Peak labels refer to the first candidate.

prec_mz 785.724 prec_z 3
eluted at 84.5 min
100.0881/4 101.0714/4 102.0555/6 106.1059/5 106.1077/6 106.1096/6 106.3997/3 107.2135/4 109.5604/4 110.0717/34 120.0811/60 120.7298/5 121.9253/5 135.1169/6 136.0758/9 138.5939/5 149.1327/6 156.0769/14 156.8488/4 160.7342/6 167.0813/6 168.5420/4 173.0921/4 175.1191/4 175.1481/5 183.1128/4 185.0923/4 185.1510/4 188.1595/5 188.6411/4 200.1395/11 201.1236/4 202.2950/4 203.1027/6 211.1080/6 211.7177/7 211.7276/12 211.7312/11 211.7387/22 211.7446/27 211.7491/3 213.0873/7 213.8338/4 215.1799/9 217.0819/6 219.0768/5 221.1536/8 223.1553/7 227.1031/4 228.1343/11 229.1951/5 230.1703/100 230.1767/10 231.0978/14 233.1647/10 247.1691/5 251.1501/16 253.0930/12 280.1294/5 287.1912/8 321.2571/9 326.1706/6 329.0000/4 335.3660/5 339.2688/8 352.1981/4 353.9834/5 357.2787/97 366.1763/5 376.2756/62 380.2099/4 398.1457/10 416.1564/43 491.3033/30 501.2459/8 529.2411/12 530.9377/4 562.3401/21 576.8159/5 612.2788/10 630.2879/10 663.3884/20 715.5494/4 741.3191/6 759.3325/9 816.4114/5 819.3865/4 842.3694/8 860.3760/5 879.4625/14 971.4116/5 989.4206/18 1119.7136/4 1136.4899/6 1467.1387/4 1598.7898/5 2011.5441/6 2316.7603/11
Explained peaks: y1 (376.2756); y1^2+ (188.6411); y2 (491.3033); y3 (562.3401); y4 (663.3884); y6 (879.4625); b3 (416.1564); b4 (529.2411); b5 (630.2879); b6 (759.3325); b7 (860.3760); b8 (989.4206); b9 (1136.4899); b3-H2O (398.1457); b5-H2O (612.2788); b6-H2O (741.3191); b7-H2O (842.3694); b8-H2O (971.4116); a4 (501.2459); int(HLT) (352.1981); int(DHL) (366.1763); Imm-E (102.0555); Imm-H (110.0717); Imm-F (120.0811); Imm-Y (136.0758); cleaved tag (230.1703)
Proposed peptide: YDHLTETEFINISETADK(tmt) [high, 99%]
Modified residues: a TMT 6/10/11-plex tag on K18; Calculated monoisotopic mass: 2354.1481 Da; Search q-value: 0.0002; Protein match: Hsc70Cb, isoform G (Hsp110, M9MSL3); Residues: 720-737

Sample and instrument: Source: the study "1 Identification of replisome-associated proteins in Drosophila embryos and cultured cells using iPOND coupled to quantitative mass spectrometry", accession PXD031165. The sample is from Drosophila melanogaster. Experimental condition: material: whole embryos; time: 3-5 h after egg laying (post-MZT); extract: iPOND streptavidin pull-down of EdU-labelled nascent chromatin; multiplexed conditions: EdU pulse and thymidine chase replicates. enzyme=trypsin. The peptide ions were fragmented by HCD.